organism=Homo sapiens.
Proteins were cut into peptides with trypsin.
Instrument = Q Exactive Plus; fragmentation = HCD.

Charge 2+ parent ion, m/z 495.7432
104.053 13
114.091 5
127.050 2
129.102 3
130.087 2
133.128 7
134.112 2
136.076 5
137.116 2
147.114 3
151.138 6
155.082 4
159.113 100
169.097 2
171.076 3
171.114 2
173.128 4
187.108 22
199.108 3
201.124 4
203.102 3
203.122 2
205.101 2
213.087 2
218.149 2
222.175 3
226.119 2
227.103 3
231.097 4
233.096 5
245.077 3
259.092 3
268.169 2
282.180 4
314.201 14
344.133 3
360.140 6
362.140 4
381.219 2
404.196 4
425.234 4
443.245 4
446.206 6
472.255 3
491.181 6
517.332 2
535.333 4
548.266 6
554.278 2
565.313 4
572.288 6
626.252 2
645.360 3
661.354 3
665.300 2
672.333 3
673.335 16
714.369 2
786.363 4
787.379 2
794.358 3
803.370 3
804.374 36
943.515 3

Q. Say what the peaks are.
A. y1 +K[+4.0251] at 151.138; y2 +Y at 314.201; y3 +E at 443.245; y4 +E at 572.288; y5 +T at 673.335; y6 +M at 804.374; b2 +SV at 187.108; y1-H2O at 133.128; y1-NH3 at 134.112; y3-H2O at 425.234; y4-H2O at 554.278; y6-H2O at 786.363; b2-H2O at 169.097; a2 at 159.113; int(TE-CO) at 203.102; int(MT-CO) at 205.101; int(TE-H2O) at 213.087; int(TE) at 231.097; int(MT) at 233.096; int(EE) at 259.092; int(TEE) at 360.140; int(MTE) at 362.140; int(MTEE) at 491.181; imm. M at 104.053; imm. Y at 136.076

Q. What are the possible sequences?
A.
1) SVMTEEYK[+4.0251], 99%

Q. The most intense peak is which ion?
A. At m/z 159.113: a2, corresponding to the first 2 residues (SV), charge 1+, minus CO.

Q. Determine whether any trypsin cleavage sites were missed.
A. None present.